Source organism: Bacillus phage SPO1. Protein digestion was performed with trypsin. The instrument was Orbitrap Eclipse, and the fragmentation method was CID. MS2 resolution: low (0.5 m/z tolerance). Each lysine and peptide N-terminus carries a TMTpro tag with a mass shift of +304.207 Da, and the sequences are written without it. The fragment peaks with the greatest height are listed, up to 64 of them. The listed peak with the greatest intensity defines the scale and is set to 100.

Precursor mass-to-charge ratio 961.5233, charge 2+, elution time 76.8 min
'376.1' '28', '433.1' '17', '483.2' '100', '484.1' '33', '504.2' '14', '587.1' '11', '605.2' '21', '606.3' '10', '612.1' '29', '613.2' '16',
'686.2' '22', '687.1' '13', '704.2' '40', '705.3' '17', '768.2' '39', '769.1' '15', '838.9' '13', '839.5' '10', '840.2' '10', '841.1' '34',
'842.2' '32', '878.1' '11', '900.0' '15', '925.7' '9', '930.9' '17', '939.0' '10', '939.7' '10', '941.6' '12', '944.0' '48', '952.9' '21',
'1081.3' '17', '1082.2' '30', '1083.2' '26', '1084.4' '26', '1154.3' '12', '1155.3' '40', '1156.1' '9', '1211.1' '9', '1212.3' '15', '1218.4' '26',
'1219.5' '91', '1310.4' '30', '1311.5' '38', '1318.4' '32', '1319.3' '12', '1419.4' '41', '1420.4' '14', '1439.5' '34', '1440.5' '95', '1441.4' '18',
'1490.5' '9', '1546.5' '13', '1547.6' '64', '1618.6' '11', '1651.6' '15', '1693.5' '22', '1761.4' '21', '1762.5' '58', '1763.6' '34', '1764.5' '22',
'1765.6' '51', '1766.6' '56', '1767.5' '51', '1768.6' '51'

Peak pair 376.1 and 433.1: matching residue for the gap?
Measured gap 57.0 versus residue mass 57.0: a match to glycine (G).

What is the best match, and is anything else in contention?
AGATVHELAGVEPNPR (confidence 99%)

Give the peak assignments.
376.1 b1; 433.1 b2; 483.2 y4; 484.1 y4 iso1; 504.2 b3; 587.1 b4-H2O; 605.2 b4; 606.3 b4 iso1; 612.1 y5; 686.2 b5-H2O; 704.2 b5; 705.3 b5 iso1; 768.2 y7; 769.1 y7 iso1; 839.5 y8; 841.1 b6; 1081.3 y10; 1154.3 b9; 1218.4 y11; 1310.4 b11; 1439.5 b12; 1546.5 y15

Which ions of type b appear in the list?
b1, b2, b3, b4, b5, b6, b9, b11 and b12.

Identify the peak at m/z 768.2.
The peak at m/z 768.2 comes from y7, that is, the last 7 residues (GVEPNPR), charge 1+.

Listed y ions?
y4, y5, y7, y8, y10, y11 and y15.

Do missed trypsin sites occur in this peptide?
No.